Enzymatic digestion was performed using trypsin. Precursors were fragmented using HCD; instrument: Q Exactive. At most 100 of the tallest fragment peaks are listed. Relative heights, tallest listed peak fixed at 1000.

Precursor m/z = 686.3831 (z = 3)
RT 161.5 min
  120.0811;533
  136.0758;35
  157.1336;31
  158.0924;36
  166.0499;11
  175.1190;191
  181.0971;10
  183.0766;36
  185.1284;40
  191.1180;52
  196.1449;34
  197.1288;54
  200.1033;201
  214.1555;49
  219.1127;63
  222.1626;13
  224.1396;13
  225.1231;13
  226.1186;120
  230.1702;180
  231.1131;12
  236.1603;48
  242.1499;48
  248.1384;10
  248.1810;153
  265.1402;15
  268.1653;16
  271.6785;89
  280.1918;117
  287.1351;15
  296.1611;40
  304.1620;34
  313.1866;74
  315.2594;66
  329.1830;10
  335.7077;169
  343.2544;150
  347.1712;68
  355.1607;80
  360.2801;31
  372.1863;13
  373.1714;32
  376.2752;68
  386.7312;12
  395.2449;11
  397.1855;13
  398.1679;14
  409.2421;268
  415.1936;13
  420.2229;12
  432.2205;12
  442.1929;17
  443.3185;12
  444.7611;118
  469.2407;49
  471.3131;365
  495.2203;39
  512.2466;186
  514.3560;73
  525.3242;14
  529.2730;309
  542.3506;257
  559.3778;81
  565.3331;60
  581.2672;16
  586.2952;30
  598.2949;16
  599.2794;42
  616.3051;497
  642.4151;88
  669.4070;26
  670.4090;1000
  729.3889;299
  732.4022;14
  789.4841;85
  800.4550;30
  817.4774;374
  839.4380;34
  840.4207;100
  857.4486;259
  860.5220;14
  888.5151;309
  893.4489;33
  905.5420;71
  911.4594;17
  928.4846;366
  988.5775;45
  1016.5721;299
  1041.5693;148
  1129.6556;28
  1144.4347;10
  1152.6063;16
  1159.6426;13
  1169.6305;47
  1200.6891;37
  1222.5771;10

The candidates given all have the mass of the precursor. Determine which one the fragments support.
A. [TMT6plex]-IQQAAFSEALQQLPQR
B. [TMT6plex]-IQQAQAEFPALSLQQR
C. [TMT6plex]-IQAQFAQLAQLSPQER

The answer is C. How many b and y ions does each candidate match? 6 for A, 4 for B and 20 for C.

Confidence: 99%
Peak assignments:
120.0811  immonium F
157.1336  internal-LA-28
158.0924  y(1)-17
175.1190  y(1)
185.1284  internal-LA
191.1180  internal-FA-28
200.1033  internal-QA
214.1555  internal-QL-28
219.1127  internal-FA
226.1186  internal-PQ
230.1702  tag ion
242.1499  internal-QL
265.1402  y(4)^2
287.1351  y(2)-17
304.1620  y(2)
313.1866  internal-AQL
315.2594  a(1)
329.1830  internal-QLS
343.2544  b(1)
347.1712  internal-AQF
355.1607  internal-PQE
415.1936  y(3)-17
420.2229  y(7)-18^2
432.2205  y(3)
442.1929  internal-SPQE
443.3185  a(2)
471.3131  b(2)
512.2466  y(4)-17
514.3560  a(3)
525.3242  b(3)-17
529.2730  y(4)
542.3506  b(3)
598.2949  y(5)-18
599.2794  y(5)-17
616.3051  y(5)
642.4151  a(4)
670.4090  b(4)
729.3889  y(6)
789.4841  a(5)
800.4550  b(5)-17
817.4774  b(5)
839.4380  y(7)-18
840.4207  y(7)-17
857.4486  y(7)
860.5220  a(6)
888.5151  b(6)
911.4594  y(8)-17
928.4846  y(8)
988.5775  a(7)
1016.5721  b(7)
1041.5693  y(9)
1129.6556  b(8)
1152.6063  y(10)-17
1169.6305  y(10)
1200.6891  b(9)